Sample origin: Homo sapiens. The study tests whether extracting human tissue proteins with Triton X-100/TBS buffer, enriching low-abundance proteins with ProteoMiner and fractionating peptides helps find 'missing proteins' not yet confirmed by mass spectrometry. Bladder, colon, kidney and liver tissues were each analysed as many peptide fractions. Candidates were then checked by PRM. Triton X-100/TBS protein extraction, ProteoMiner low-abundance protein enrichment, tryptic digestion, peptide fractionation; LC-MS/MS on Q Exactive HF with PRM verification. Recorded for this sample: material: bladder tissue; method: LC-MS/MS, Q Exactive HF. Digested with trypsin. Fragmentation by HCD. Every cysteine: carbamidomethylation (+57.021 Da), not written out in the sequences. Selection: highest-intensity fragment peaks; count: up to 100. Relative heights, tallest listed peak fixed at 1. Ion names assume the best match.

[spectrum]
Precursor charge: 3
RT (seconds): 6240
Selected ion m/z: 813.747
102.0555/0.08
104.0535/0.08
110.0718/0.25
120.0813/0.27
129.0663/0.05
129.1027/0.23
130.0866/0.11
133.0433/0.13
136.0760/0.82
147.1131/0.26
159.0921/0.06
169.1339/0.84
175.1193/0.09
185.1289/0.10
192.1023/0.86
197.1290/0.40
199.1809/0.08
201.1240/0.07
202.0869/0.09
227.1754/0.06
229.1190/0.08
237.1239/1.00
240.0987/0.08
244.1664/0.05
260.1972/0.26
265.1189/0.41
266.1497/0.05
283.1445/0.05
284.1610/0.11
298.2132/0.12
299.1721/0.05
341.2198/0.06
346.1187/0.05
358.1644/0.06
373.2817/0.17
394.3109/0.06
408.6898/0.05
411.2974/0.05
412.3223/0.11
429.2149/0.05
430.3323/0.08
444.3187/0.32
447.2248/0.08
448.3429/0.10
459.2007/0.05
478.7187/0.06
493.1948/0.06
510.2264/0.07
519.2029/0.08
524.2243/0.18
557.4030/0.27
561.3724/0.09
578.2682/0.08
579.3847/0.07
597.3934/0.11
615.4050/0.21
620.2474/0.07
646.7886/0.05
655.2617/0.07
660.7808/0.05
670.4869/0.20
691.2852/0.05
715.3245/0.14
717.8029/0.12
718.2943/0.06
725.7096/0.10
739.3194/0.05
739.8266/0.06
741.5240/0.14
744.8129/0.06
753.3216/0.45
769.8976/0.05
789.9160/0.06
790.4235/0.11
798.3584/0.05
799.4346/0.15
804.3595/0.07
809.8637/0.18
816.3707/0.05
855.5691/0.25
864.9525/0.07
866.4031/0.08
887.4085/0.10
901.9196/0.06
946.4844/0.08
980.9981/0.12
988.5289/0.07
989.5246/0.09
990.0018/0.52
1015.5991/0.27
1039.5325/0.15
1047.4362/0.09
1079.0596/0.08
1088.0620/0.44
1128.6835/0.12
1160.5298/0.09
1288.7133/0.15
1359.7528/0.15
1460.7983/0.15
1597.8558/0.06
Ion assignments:
- 104.0535: Imm-M
- 110.0718: Imm-H
- 129.1027: y1-H2O
- 130.0866: y1-NH3
- 133.0433: Imm-C(cam)
- 136.0760: Imm-Y
- 147.1131: y1
- 169.1339: internal-PV-CO
- 185.1289: internal-AI
- 197.1290: internal-PV
- 199.1809: internal-II-CO
- 227.1754: internal-II
- 237.1239: a2
- 260.1972: y2
- 265.1189: b2
- 266.1497: internal-PVS-H2O
- 284.1610: internal-PVS
- 298.2132: internal-AII
- 299.1721: internal-NAI
- 346.1187: internal-CNA
- 373.2817: y3
- 411.2974: internal-IIAL
- 444.3187: y4
- 447.2248: internal-PVSY
- 459.2007: internal-LCNA
- 519.2029: internal-SYMH
- 557.4030: y5
- 578.2682: internal-PVSYM
- 670.4869: y6
- 715.3245: internal-PVSYMH
- 725.7096: y19^3+
- 741.5240: y7
- 790.4235: y14-H2O^2+
- 799.4346: y14^2+
- 855.5691: y8
- 864.9525: y15^2+
- 946.4844: y16^2+
- 980.9981: y17-H2O^2+
- 990.0018: y17^2+
- 1015.5991: y9
- 1039.5325: y18^2+
- 1079.0596: y19-H2O^2+
- 1088.0620: y19^2+
- 1128.6835: y10
- 1288.7133: y11
- 1359.7528: y12
- 1460.7983: y13
- 1597.8558: y14
Possible identities:
* YTPVSYMHTACLCNAIIALLK, confident
Mods: only the fixed ones | Elemental formula: C109H175N27O30S3 | Calculated monoisotopic mass: 2438.2160 Da | Explained intensity: 65% | Protein: Integrator complex subunit 7 (INTS7, Q9NVH2) | Organism: Homo sapiens | Order not shown by the fragments: Y1-T2